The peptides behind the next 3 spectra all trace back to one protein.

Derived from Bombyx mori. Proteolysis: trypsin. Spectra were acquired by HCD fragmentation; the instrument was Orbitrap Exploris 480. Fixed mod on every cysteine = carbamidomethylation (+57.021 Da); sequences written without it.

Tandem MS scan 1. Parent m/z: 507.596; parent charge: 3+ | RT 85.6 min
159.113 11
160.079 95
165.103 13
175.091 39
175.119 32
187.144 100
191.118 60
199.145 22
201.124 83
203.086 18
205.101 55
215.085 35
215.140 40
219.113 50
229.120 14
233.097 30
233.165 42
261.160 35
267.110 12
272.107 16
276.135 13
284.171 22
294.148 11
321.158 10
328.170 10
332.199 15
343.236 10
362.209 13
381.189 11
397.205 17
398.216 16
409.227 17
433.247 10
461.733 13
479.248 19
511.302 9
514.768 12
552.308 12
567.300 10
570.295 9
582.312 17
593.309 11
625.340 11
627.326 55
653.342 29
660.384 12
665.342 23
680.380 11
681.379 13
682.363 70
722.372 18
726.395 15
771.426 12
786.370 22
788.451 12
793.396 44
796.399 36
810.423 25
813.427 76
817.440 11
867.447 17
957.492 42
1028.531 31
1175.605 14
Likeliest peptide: MTLFAFQGNLNHK [secure]
Annotated peaks:
mz,ion
205.101,a2
215.085,b2-H2O
233.097,b2
284.171,y2
328.170,b3-H2O
332.199,int. LFA
362.209,int. TLF
381.189,y3-NH3
397.205,y7-NH3++
398.216,y3
433.247,int. TLFA
479.248,y8++
511.302,y4
514.768,y9++
625.340,y5
665.342,y6-NH3
682.363,y6
793.396,y7-NH3
810.423,y7
957.492,y8
1028.531,y9
1175.605,y10

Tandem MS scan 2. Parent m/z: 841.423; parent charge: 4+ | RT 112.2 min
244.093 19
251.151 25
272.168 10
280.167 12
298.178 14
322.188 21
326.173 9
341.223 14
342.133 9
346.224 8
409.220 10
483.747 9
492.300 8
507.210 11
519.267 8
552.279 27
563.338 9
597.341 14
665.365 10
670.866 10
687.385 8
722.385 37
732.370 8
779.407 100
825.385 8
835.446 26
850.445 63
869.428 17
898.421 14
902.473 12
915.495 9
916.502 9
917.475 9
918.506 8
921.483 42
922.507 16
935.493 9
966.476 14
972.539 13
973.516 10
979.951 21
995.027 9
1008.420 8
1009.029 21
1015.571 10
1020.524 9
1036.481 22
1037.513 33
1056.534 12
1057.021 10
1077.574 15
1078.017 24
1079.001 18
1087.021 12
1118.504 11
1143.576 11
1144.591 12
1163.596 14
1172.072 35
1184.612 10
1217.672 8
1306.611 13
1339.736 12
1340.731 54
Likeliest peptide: HLLQAGSQMAPFDDHFYITLGVAAGGITEFR [secure]
Annotated peaks:
mz,ion
251.151,b2
322.188,y2
346.224,b3-H2O
409.220,b8-H2O++
483.747,b9++
492.300,b4
519.267,b10++
552.279,y4
563.338,b5
665.365,y5
722.385,y6
779.407,y7
835.446,b8
850.445,y8
898.421,b16++
921.483,y9
966.476,b9
979.951,b17++
1036.481,b18++
1037.513,b10
1077.574,y11
1078.017,b19-H2O++
1087.021,b19++
1163.596,y21++
1172.072,b21++

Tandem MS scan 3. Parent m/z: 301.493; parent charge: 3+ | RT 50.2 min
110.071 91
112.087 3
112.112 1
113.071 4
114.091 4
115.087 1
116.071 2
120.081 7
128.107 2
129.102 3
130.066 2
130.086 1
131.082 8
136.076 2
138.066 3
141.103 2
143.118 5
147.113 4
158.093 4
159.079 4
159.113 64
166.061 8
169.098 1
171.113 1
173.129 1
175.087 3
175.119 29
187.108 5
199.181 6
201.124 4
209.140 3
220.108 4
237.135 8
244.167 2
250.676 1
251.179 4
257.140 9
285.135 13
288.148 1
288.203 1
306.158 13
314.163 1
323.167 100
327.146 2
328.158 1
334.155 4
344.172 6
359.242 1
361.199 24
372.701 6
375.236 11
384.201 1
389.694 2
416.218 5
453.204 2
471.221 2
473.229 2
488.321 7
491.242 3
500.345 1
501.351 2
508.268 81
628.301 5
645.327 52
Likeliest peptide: ASVHFWR [secure]
Annotated peaks:
mz,ion
110.071,immonium H
112.087,immonium R-NH3
120.081,immonium F
131.082,a2
158.093,y1-NH3
159.079,b2
159.113,int. SV-CO
169.098,int. SV-H2O
175.119,y1
187.108,int. SV
209.140,int. VH-CO
237.135,int. VH
257.140,int. HF-CO
285.135,int. HF
323.167,y4++
334.155,int. FW
344.172,y2-NH3
361.199,y2
372.701,y5++
384.201,int. VHF
416.218,y6++
491.242,y3-NH3
508.268,y3
628.301,y4-NH3
645.327,y4

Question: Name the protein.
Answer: p50 protein (693016, Q17233).

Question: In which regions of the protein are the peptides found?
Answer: MTLFAFQGNLNHK (42-54), HLLQAGSQMAPFDDHFYITLGVAAGGITEFR (387-417), ASVHFWR (437-443).

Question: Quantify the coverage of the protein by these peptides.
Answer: 11% coverage, from 51 of 467 residues.